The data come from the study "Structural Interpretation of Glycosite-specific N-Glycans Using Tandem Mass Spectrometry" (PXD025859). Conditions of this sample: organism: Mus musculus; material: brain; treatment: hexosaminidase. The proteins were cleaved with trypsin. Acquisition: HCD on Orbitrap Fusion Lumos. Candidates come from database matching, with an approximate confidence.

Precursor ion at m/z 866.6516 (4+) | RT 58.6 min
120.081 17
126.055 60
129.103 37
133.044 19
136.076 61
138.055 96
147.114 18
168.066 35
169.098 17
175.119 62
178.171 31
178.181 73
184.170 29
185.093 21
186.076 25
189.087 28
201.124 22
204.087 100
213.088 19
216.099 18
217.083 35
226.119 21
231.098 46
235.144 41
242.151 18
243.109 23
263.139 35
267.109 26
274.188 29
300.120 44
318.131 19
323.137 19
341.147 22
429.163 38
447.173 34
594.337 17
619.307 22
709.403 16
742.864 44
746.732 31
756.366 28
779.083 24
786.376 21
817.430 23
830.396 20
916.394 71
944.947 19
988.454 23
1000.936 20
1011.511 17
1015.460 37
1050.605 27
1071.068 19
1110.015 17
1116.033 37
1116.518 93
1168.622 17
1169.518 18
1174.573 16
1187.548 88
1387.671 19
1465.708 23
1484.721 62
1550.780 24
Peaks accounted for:
| m/z | ion |
|---|---|
| 133.044 | C(cam) immonium |
| 175.119 | y1 |
| 189.087 | a2 |
| 217.083 | b2 |
| 226.119 | GPA internal |
| 274.188 | y2 |
| 300.120 | b3-H2O |
| 318.131 | b3 |
| 429.163 | b4-H2O |
| 447.173 | b4 |
| 619.307 | y5 |
| 742.864 | y13²⁺ |
| 756.366 | y6 |
| 786.376 | y14²⁺ |
| 916.394 | y7 |
| 944.947 | y17²⁺ |
| 988.454 | y18²⁺ |
| 1015.460 | y8 |
| 1116.518 | y9 |
| 1187.548 | y10 |
| 1387.671 | y12 |
| 1484.721 | y13 |
Suggested sequence: SETEISTC(+57.02)GPALNQSTESSPSIATVC(+57.02)HSEEVR, probability 0.99
Modified residues: carbamidomethylation on C8 and carbamidomethylation on C26
Precursor error: +7.4 ppm
Share of listed intensity explained: 40%
Backbone bonds with an ion: 16 of 31
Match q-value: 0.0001
Source protein: E3 ubiquitin-protein ligase Praja-2 (Pja2, Q80U04)
Measured neutral mass: 3462.577 Da